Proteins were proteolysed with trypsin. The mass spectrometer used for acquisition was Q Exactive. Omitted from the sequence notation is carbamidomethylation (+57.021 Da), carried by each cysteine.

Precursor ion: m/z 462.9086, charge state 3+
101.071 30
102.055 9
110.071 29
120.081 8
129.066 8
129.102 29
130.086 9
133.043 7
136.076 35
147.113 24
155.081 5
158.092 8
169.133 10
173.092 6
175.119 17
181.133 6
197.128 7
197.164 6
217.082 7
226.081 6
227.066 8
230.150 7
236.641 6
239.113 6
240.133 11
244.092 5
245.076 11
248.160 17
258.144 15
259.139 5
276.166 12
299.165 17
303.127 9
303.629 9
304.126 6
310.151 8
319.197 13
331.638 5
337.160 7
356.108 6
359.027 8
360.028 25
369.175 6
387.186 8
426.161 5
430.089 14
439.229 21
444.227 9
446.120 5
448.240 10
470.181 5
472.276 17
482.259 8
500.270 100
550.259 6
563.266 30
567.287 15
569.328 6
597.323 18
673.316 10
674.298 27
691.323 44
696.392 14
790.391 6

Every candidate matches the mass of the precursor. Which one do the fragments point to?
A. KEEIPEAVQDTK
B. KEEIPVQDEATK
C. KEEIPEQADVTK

Candidate B, KEEIPVQDEATK.

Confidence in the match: 99%
Fragment matches:
101.071	immonium Q
102.055	immonium E
129.102	y1-H2O
130.086	y1-NH3
147.113	y1
169.133	internal PV-CO
197.128	internal PV
217.082	internal DE-CO
227.066	internal DE-H2O
230.150	a2
240.133	b2-H2O
244.092	internal QD
245.076	internal DE
248.160	y2
258.144	b2
299.165	b5^2+
319.197	y3
337.160	y6-H2O^2+
369.175	b3-H2O
387.186	b3
444.227	y8^2+
448.240	y4
472.276	a4
482.259	b4-H2O
500.270	b4
563.266	y5
569.328	a5
597.323	b5
673.316	y6-H2O
674.298	y6-NH3
691.323	y6
696.392	b6
790.391	y7
Likely also present: ATHCYGQQYTR/3 at m/z 462.21, with b2 173.092, y1 175.119, y2 276.166, b3 310.151, y3 439.229, b4 470.181, y4 567.287